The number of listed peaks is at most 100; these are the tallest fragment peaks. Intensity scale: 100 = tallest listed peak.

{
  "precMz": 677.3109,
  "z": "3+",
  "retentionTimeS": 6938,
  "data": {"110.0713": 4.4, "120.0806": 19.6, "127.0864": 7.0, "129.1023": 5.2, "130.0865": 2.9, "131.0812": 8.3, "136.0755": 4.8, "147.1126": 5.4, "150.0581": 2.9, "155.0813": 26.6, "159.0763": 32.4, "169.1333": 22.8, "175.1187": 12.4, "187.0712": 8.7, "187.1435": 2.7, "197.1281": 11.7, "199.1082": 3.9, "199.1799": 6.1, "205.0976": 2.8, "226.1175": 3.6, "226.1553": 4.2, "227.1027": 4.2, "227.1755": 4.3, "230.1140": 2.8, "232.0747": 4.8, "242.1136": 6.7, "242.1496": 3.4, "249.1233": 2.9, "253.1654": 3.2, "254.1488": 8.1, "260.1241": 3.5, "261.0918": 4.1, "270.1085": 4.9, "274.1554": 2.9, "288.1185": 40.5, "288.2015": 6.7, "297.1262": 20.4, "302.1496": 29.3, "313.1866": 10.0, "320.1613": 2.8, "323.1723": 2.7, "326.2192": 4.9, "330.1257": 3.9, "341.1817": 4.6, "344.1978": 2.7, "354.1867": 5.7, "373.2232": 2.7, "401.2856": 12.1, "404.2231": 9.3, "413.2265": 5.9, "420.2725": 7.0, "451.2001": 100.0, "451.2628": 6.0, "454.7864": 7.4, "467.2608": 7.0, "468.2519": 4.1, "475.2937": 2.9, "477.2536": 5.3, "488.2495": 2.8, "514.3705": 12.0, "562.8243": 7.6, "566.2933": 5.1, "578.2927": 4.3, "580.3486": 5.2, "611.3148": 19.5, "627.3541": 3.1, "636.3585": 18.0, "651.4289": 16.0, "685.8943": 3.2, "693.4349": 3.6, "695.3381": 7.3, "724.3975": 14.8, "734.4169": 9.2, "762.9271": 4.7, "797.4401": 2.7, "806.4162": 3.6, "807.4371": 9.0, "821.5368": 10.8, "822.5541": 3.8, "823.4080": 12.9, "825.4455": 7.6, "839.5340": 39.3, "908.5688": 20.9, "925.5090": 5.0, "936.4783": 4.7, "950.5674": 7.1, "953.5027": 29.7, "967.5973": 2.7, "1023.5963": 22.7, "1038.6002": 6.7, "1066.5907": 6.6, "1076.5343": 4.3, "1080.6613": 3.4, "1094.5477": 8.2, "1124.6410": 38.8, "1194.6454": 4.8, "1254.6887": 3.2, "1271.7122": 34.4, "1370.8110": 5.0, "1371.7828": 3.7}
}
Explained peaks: 175.1187 = y1+ +R | 288.2015 = y2+ +L | 451.2628 = y3+ +Y | 566.2933 = y4+ +D | 695.3381 = y5+ +E | 936.4783 = y7+ +IQ | 1094.5477 = y9+ +GT | 232.0747 = b2+ +AC(cam) | 1076.5343 = y9-H2O+ | 120.0806 = immonium F | 136.0755 = immonium Y
Suggested sequence: AC(cam)FDEEAIGTIQEDYLR
Assignment confidence: 90%
Modifications: carbamidomethylation on C2
Mass error: +0.5 ppm
Matched intensity: 8%
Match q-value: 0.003
Residues whose order the peaks leave open: A1-C2, F3-I8, G9-T10, I11-Q12

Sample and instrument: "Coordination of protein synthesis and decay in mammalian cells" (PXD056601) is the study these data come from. Organism(s): Mus musculus. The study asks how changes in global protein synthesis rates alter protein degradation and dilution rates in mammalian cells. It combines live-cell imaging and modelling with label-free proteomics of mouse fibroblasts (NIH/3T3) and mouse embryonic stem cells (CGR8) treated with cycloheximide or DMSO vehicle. Digest: trypsin. The measurements used Orbitrap Exploris 480 as the mass spectrometer and HCD for fragmentation.